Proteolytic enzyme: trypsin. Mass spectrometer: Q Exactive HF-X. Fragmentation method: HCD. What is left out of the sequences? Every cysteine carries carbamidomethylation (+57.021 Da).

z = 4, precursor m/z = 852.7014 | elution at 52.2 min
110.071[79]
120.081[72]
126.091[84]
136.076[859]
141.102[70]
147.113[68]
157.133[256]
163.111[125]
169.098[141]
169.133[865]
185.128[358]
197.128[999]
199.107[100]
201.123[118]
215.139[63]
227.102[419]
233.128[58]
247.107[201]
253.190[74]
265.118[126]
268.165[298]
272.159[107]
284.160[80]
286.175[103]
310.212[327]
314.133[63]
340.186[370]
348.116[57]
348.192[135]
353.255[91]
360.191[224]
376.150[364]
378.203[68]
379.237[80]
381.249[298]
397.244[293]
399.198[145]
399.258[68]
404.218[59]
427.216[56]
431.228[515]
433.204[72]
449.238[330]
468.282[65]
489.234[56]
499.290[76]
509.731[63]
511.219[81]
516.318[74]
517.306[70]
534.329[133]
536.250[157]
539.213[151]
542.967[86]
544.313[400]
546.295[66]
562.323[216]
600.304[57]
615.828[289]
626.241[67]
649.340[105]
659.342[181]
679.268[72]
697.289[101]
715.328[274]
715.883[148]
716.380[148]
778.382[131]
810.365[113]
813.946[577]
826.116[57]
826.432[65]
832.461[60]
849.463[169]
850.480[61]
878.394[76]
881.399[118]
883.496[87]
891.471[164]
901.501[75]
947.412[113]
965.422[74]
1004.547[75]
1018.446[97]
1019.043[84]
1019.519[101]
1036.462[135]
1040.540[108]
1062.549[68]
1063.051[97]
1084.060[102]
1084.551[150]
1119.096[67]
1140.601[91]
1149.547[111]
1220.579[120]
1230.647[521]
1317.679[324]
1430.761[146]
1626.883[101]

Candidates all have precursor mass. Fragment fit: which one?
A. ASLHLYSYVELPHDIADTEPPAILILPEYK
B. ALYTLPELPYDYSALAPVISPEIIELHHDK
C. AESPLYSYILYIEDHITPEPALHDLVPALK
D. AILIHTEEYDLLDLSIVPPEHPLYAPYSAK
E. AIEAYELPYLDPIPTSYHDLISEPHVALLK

B, namely ALYTLPELPYDYSALAPVISPEIIELHHDK. In terms of matched b and y ions, the counts are 2 for A, 21 for B, 1 for C, 2 for D and 3 for E.

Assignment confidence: 99%
Fragment ions: 110.07 Imm-H | 136.08 Imm-Y | 147.11 y1 | 157.13 a2 | 185.13 b2 | 268.17 internal APV | 272.16 internal SAL | 310.21 internal PVI | 314.13 internal SPE | 340.19 internal LPE | 348.19 b3 | 360.19 internal LYT-H2O | 376.15 internal PYD | 378.20 internal LYT | 381.25 internal LAPV | 397.24 internal PVIS | 399.20 y3 | 427.22 internal ISPE | 431.23 b4-H2O | 449.24 b4 | 489.23 internal LPYD | 534.33 a5 | 539.21 internal PYDY | 542.97 y14 3+ | 544.31 b5-H2O | 562.32 b5 | 600.30 internal PELPY | 615.83 y10 2+ | 626.24 internal PYDYS | 649.34 y5 | 659.34 y11 2+ | 715.33 internal PELPYD | 715.88 y12 2+ | 716.38 y12 2+ isotope | 778.38 y6 | 813.95 y14 2+ | 849.46 y15 2+ | 883.50 b8-H2O | 891.47 y7 | 901.50 b8 | 1004.55 y8 | 1230.65 y10 | 1317.68 y11 | 1430.76 y12 | 1626.88 y14